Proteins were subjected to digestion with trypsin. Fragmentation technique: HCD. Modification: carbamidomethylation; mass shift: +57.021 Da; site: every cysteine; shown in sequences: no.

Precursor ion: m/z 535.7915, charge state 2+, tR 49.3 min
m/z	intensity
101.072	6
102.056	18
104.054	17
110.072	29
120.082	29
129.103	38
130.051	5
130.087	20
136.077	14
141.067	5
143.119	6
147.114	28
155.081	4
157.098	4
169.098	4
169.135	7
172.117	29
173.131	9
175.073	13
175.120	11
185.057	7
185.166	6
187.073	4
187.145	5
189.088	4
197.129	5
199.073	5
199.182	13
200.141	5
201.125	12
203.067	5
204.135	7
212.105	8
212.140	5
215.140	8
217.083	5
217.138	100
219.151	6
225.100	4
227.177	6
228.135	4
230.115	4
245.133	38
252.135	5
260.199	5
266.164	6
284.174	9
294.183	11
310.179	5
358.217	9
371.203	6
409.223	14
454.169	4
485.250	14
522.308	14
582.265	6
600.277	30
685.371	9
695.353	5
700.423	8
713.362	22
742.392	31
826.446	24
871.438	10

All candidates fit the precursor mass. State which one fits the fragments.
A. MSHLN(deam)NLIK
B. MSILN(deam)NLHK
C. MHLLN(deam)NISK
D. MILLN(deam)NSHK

D fits best. Number of matched b and y ions: 3 for A, 2 for B, 1 for C and 9 for D.

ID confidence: high, 95%
Interpreted peaks: [(147.114, "y1"), (284.174, "y2"), (371.203, "y3"), (485.250, "y4"), (600.277, "y5"), (713.362, "y6"), (826.446, "y7"), (245.133, "b2"), (358.217, "b3"), (129.103, "y1-H2O"), (130.087, "y1-NH3"), (266.164, "y2-H2O"), (582.265, "y5-H2O"), (695.353, "y6-H2O"), (217.138, "a2"), (199.182, "internal-IL-CO"), (225.100, "internal-SH"), (227.177, "internal-IL"), (454.169, "internal-N(deam)NSH"), (104.054, "Imm-M"), (110.072, "Imm-H")]